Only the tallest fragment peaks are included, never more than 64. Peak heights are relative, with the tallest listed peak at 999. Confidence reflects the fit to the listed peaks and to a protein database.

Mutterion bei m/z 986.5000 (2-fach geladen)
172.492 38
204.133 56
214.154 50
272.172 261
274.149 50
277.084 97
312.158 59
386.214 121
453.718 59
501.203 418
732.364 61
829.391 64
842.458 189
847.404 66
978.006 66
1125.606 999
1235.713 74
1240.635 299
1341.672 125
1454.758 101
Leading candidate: QLEM(ox)LTDPSVSQQINPR, probability 90%
Elemental formula: C82H138N24O30S | Mass error: +6.2 ppm | Intensity explained: 86% | Source protein: HAUS augmin-like complex subunit 3 (HAUS3, Q68CZ6) | Measured neutral mass: 1970.985 Da | Order not shown by the fragments: Q1-M4, P8-V10, S11-I14, P16-R17
What each peak is: 272.172 y2, 386.214 y3, 842.458 y7, 1125.606 y10, 1240.635 y11, 1341.672 y12, 1454.758 y13, 732.364 b6, 501.203 b4-17, 829.391 b7-18, 214.154 a2, 277.084 int(EM(ox))

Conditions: The biological source of the sample is Homo sapiens. Sample details: strain: HEK293T; material: cells; method: Q Exactive, data-dependent MS/MS. Digestion was done with trypsin. The fragmentation method was HCD.